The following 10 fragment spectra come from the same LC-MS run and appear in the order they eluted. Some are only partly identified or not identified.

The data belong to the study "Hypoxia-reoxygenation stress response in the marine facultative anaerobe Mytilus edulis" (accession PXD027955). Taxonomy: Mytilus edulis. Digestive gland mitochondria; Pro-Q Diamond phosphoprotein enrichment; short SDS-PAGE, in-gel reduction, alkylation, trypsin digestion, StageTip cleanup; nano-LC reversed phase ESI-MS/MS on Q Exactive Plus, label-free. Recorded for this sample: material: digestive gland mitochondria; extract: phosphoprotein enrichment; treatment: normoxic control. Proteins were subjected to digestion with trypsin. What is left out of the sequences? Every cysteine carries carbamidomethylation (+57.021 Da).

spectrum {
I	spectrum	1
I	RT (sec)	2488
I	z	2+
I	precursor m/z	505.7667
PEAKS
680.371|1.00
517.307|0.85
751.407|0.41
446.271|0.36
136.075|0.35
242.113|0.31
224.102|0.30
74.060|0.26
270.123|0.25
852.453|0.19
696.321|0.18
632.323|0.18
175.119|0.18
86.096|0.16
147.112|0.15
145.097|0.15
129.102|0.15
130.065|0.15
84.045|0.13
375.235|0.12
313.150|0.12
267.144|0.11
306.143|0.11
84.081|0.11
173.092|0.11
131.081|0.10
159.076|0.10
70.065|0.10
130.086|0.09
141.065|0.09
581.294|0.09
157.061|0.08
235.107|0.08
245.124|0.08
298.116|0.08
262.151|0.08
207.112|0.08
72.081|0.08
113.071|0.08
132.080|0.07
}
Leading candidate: GTTAYAALSR, probability 0.99
Formula: C43H71N13O15
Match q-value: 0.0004
Order not shown by the fragments: G1-T2
Peak annotations: 74.060: Imm-T, 86.096: Imm-L/I, 131.081: a2, 136.075: Imm-Y, 141.065: b2-H2O, 145.097: int TA-CO, 159.076: b2, 173.092: int TA, 175.119: y1, 207.112: int AY-CO, 235.107: int AY, 242.113: b3-H2O, 245.124: y2-NH3, 262.151: y2, 306.143: int AYA, 313.150: b4-H2O, 375.235: y3, 446.271: y4, 517.307: y5, 680.371: y6, 751.407: y7, 852.453: y8

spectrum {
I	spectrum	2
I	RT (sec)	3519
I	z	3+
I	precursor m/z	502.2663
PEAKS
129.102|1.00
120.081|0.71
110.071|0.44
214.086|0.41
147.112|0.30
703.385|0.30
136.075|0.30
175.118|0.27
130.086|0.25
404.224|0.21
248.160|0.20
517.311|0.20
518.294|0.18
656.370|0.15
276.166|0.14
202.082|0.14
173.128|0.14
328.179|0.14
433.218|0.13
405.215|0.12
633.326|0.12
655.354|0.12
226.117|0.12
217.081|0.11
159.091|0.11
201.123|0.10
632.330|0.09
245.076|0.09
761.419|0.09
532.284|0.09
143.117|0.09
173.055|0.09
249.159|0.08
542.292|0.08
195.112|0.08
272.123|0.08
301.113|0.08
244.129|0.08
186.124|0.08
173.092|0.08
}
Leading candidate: FM(ox)TSGPSHVLALTK, probability 0.60
Peak annotations: 110.071: Imm-H, 120.081: Imm-F, 129.102: y1-H2O, 130.086: y1-NH3, 147.112: y1, 248.160: y2

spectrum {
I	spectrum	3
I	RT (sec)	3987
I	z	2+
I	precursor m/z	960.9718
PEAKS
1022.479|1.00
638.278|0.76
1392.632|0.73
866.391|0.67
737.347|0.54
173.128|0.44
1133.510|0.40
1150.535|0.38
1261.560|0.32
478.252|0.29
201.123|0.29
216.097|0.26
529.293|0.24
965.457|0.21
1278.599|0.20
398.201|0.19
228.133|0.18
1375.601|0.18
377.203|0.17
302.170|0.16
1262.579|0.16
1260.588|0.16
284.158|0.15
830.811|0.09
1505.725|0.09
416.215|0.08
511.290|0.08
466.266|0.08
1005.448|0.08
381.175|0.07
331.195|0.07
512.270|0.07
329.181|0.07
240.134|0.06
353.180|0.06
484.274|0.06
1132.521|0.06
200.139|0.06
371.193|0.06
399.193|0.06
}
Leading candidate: SLTNLNQQGVEVCTTEK, probability 0.99
Formula: C78H133N23O31S
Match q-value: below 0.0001
Order not shown by the fragments: S1-L2, T15-K17
Peak annotations: 173.128: a2, 200.139: int NL-CO, 201.123: b2, 216.097: int TN, 228.133: int NL, 284.158: b3-H2O, 302.170: b3, 329.181: int LTN, 377.203: y3, 398.201: b4-H2O, 416.215: b4, 478.252: y4, 511.290: b5-H2O, 512.270: b5-NH3, 529.293: b5, 638.278: y5, 737.347: y6, 866.391: y7, 965.457: y8, 1005.448: y9-NH3, 1022.479: y9, 1132.521: y10-H2O, 1133.510: y10-NH3, 1150.535: y10, 1260.588: y11-H2O, 1261.560: y11-NH3, 1278.599: y11, 1375.601: y12-NH3, 1392.632: y12, 1505.725: y13

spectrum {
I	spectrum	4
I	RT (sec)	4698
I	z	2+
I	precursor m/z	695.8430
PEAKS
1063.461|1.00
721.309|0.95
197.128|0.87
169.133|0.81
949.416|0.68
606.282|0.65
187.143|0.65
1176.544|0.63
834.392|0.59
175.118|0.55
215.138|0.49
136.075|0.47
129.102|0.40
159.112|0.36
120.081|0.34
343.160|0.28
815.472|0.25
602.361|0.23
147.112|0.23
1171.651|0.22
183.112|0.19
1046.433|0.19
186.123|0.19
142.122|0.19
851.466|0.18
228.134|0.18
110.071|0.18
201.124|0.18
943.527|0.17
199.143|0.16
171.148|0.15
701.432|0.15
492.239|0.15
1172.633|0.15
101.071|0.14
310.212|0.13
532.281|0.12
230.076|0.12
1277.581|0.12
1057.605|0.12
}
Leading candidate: LTLNDIDNTSER, probability 0.99
Formula: C56H95N17O24
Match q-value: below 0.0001
Order not shown by the fragments: T9-E11
Peak annotations: 175.118: y1, 187.143: a2, 197.128: b2-H2O, 215.138: b2, 228.134: int LN, 230.076: int ND, 310.212: b3-H2O, 343.160: int LND, 492.239: y4, 606.282: y5, 721.309: y6, 834.392: y7, 949.416: y8, 1046.433: y9-NH3, 1063.461: y9, 1176.544: y10, 1277.581: y11

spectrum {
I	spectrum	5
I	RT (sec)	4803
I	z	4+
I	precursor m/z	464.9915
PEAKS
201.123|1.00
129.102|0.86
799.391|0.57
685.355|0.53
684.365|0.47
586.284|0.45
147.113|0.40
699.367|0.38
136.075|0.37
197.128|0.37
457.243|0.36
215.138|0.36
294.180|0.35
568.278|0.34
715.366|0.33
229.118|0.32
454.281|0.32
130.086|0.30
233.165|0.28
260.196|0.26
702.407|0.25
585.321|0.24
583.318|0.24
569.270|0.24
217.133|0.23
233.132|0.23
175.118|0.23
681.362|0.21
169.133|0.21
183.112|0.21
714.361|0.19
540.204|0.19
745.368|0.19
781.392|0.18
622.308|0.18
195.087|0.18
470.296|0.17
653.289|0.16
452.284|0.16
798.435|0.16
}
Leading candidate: DLKLDNVM(ox)LDTEGHIK, probability 0.99
Formula: C79H133N21O28S
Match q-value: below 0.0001
Order not shown by the fragments: D1-L2, K3-L4, M8-L9, G13-H14
Peak annotations: 129.102: y1-H2O, 130.086: y1-NH3, 147.113: y1, 195.087: int GH, 201.123: a2, 229.118: b2, 260.196: y2, 452.284: b4-H2O, 454.281: y4, 470.296: b4, 583.318: y5, 585.321: b5, 684.365: y6, 699.367: b6, 798.435: b7, 799.391: y7

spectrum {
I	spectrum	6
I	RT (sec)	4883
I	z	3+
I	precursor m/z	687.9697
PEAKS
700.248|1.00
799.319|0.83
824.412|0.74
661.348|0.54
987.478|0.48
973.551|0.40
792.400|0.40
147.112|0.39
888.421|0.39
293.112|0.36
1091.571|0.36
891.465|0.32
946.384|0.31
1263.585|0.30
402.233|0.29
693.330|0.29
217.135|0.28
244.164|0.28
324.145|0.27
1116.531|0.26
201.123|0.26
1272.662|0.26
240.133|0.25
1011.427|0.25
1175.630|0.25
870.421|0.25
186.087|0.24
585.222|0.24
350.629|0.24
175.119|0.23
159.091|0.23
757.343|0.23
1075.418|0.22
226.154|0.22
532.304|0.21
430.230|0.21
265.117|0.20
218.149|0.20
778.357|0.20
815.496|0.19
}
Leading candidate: HWNM(ox)DVFEYYEEQKK, probability 0.99
Formula: C94H128N22O29S
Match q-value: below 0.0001
Order not shown by the fragments: H1-W2, N3-M4, E12-K14
Peak annotations: 147.112: y1, 159.091: Imm-W, 293.112: b4 2+, 324.145: b2, 350.629: b5 2+, 532.304: y4, 585.222: b4, 661.348: y5, 700.248: b5, 799.319: b6, 824.412: y6, 946.384: b7, 987.478: y7, 1011.427: b8-CH4SO, 1075.418: b8, 1116.531: y8, 1263.585: y9

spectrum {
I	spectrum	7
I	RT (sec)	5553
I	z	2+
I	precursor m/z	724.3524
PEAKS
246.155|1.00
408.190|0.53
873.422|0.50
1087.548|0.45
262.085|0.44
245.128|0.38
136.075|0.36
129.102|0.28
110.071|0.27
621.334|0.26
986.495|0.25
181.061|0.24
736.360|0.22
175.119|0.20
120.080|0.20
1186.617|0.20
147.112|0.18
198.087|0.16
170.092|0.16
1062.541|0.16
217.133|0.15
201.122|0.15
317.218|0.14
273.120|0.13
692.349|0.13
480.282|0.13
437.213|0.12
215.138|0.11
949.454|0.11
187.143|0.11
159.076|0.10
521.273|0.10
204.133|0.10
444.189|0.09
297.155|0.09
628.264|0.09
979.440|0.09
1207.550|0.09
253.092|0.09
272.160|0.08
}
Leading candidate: NM(ox)VTLHDLFDAR, probability 0.99
Formula: C62H98N18O20S
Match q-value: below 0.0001
Order not shown by the fragments: N1-M2, L8-D10
Peak annotations: 110.071: Imm-H, 120.080: Imm-F, 175.119: y1, 187.143: int TL-CO, 198.087: b2-CH4SO, 201.122: int VT, 215.138: int TL, 246.155: y2, 253.092: int HD, 262.085: b2, 297.155: b3-CH4SO, 437.213: y7 2+, 444.189: b4-H2O, 621.334: y5, 692.349: precursor-CH4SO 2+, 736.360: y6, 873.422: y7, 986.495: y8, 1087.548: y9, 1186.617: y10

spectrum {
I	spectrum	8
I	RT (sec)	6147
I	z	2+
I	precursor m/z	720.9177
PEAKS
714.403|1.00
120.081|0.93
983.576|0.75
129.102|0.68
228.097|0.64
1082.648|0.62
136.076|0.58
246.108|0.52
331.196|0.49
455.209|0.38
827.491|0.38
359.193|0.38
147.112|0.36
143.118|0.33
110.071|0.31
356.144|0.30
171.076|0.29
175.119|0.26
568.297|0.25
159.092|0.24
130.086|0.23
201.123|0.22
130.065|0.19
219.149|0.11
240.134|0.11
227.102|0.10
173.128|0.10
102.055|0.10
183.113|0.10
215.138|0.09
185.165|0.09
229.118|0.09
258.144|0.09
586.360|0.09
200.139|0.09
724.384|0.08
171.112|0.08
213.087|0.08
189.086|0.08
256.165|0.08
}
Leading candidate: TSGIVGVLPEEVLK, probability 0.99
Formula: C65H113N15O21
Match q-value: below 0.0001
Order not shown by the fragments: T1-S2, G6-V7, P9-L13
Peak annotations: 102.055: Imm-E, 129.102: y1-H2O, 130.086: y1-NH3, 143.118: int GI-CO, 147.112: y1, 171.076: b2-H2O, 171.112: int GI, 189.086: b2, 201.123: int EV-CO, 227.102: int PE, 228.097: b3-H2O, 229.118: int EV, 240.134: int SGI-H2O, 246.108: b3, 256.165: int VGV, 258.144: int SGI, 331.196: a4, 356.144: int PEE, 359.193: b4, 568.297: int PEEVL, 714.403: y6, 827.491: y7, 983.576: y9, 1082.648: y10

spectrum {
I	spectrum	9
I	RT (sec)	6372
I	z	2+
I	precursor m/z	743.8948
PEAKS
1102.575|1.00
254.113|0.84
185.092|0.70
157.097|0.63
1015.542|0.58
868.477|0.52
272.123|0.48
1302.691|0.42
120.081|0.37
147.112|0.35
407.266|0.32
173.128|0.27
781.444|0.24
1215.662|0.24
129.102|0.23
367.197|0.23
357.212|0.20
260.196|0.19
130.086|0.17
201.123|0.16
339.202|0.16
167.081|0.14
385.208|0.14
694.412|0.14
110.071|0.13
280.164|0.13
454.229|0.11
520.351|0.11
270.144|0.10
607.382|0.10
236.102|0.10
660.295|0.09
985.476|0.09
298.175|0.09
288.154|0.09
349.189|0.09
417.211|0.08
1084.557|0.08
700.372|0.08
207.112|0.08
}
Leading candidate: (ac)-ASVSYHIANLLEK, probability 0.55
Peak annotations: 110.071: Imm-H, 129.102: y1-H2O, 130.086: y1-NH3, 147.112: y1, 985.476: b9

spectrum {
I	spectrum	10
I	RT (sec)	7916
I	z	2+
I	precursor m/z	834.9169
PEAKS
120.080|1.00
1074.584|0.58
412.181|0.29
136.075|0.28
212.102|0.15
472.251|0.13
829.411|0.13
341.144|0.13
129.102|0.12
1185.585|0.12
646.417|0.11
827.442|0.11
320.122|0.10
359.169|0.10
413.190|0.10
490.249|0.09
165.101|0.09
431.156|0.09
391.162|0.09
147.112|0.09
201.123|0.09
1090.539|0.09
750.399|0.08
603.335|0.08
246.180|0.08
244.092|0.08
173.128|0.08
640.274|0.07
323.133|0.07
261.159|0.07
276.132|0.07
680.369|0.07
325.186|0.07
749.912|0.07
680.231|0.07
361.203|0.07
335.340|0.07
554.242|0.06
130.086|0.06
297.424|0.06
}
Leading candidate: FQDGFPNLFIEDVK, probability 0.99
Formula: C79H113N17O23
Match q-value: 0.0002
Order not shown by the fragments: F1-Q2, G4-F5, P6-L8
Peak annotations: 120.080: Imm-F, 129.102: y1-H2O, 130.086: y1-NH3, 147.112: y1, 212.102: int PN, 244.092: int QD, 246.180: y2, 261.159: int LF, 276.132: b2, 320.122: int DGF, 325.186: int PNL, 359.169: int FPN, 361.203: y3, 391.162: b3, 431.156: b4-NH3, 472.251: int FPNL, 490.249: y4, 603.335: y5, 750.399: y6, 1074.584: y9